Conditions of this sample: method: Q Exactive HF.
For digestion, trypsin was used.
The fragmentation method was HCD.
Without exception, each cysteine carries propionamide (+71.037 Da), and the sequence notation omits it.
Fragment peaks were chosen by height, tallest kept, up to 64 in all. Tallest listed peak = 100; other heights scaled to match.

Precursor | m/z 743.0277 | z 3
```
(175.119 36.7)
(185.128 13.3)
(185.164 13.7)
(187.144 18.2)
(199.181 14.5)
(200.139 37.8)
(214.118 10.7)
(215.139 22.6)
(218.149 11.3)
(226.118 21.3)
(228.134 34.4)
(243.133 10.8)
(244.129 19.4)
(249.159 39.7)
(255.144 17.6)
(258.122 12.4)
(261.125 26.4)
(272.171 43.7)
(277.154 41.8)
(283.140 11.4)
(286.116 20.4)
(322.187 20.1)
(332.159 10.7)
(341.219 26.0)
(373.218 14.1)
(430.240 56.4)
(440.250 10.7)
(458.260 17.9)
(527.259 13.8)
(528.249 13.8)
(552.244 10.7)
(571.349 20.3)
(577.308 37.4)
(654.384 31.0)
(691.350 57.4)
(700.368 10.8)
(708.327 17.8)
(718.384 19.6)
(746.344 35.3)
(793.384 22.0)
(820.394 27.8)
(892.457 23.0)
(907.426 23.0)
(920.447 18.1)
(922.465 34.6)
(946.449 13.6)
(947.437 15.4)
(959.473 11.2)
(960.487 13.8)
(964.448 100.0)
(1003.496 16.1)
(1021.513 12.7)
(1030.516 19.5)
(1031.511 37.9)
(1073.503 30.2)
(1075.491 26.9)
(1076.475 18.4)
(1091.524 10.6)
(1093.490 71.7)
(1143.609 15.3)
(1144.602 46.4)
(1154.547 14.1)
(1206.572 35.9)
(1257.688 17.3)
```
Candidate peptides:
* DKTIIM[Oxidation]W[Oxidation]TLEGSENFGTPR (prob. 0.90)
PTMs: oxidation on M6 and oxidation on W7 | Chemical formula: C97H151N25O33S | Monoisotopic mass: 2226.0627 Da | Error: -0.6 ppm | Matched intensity: 53% | Bonds covered: 16 of 18 | Source protein: Guanine nucleotide-binding protein subunit beta-like protein (PANT1444_LOCUS20531, A0A7S0I4M9) | Position in protein: 55-73 | Precursor neutral mass: 2226.061 Da | Stretches of unproven order: D1-K2, T3-I4
Interpreted peaks: {"175.12": "y1 +R", "272.17": "y2 +P", "373.22": "y3 +T", "430.24": "y4 +G", "577.31": "y5 +F", "691.35": "y6 +N", "820.39": "y7 +E", "907.43": "y8 +S", "964.45": "y9 +G", "1093.49": "y10 +E", "1206.57": "y11 +L", "244.13": "b2 +DK", "458.26": "b4 +TI", "571.35": "b5 +I", "718.38": "b6 +M[Oxidation]", "920.45": "b7 +W[Oxidation]", "255.14": "y2-NH3", "746.34": "y13-H2O^2+", "226.12": "b2-H2O", "440.25": "b4-H2O", "654.38": "b6-CH4SO", "700.37": "b6-H2O", "1003.50": "b8-H2O", "892.46": "a7", "187.14": "internal TI-CO", "215.14": "internal TI", "243.13": "internal LE", "261.13": "internal IM[Oxidation]"}